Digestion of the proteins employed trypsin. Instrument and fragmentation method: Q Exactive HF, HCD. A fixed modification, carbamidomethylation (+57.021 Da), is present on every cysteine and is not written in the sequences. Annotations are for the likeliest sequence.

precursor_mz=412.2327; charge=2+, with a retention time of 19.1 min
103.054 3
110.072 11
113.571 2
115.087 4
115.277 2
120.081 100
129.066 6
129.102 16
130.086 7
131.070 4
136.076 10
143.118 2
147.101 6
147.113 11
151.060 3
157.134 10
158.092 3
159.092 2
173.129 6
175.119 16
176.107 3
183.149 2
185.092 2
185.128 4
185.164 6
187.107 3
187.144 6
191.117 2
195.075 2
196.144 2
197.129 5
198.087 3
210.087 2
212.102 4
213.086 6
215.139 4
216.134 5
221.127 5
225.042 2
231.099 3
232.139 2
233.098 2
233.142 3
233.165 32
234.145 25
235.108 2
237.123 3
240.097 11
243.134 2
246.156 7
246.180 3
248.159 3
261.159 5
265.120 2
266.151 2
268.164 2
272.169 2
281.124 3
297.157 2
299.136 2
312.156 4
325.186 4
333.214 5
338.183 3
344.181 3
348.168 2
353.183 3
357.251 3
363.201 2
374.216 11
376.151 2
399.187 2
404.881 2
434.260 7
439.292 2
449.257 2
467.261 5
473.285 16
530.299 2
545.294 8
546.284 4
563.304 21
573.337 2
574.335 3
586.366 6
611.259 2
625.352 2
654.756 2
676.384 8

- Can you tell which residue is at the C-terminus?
  Lysine (K)

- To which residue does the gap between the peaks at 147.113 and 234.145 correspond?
  Between the peaks lies a gap of 87.032, matching serine (S), for which the residue mass is 87.032.

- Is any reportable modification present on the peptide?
  No, there is none to report.

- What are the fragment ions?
  y1 147.113; y2 234.145; y3 333.214; y4 434.260; y5 563.304; y6 676.384; b2 261.159; y1-H2O 129.102; y1-NH3 130.086; y2-H2O 216.134; y5-H2O 545.294; a2 233.165; internal-VS 187.107; internal-ET-H2O 213.086; internal-LE-CO 215.139; internal-ET 231.099; internal-LE 243.134; internal-LET 344.181; Imm-F 120.081

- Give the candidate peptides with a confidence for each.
  1. FLETVSK, probability 0.99

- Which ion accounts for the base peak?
  At m/z 120.081: Imm-F, corresponding to the immonium ion of phenylalanine.

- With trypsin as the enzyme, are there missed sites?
  None were missed.